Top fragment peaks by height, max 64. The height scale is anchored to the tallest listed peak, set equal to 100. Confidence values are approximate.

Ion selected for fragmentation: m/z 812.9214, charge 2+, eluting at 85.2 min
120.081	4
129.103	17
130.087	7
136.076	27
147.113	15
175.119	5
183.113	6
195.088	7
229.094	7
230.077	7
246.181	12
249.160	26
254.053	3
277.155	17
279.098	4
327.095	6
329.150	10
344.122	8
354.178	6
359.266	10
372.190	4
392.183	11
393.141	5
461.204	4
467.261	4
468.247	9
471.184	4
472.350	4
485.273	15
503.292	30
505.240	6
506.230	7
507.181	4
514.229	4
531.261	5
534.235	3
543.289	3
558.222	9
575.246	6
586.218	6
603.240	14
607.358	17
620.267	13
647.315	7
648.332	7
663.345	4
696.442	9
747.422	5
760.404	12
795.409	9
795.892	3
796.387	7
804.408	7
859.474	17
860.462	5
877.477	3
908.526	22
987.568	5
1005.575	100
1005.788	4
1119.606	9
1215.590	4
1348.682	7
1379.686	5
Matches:
1. LYDNNPPDSHLLVK (confidence 99%)
Modifications: none
Molecular formula: C73H113N19O23
Order not fixed by the main ion series: L1-Y2, P7-D8, S9-H10
What each peak is: 147.113: y1, 246.181: y2, 359.266: y3, 472.350: y4, 696.442: y6, 908.526: y8, 1005.575: y9, 503.292: y9^2+, 1119.606: y10, 1348.682: y12, 277.155: b2, 392.183: b3, 506.230: b4, 620.267: b5, 129.103: y1-H2O, 130.087: y1-NH3, 987.568: y9-H2O, 603.240: b5-NH3, 249.160: a2, 804.408: precursor-NH3^2+, 229.094: NN internal, 230.077: DN internal, 279.098: YD internal, 344.122: DNN internal, 393.141: YDN internal, 534.235: PPDSH internal, 647.315: PPDSHL internal, 663.345: PDSHLL internal, 136.076: Y immonium

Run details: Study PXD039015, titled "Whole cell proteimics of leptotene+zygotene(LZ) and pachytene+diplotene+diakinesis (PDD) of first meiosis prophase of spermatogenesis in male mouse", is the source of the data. Source species: Mus musculus. Digestion of the proteins employed trypsin. How were the spectra acquired? On Q Exactive Plus, using HCD.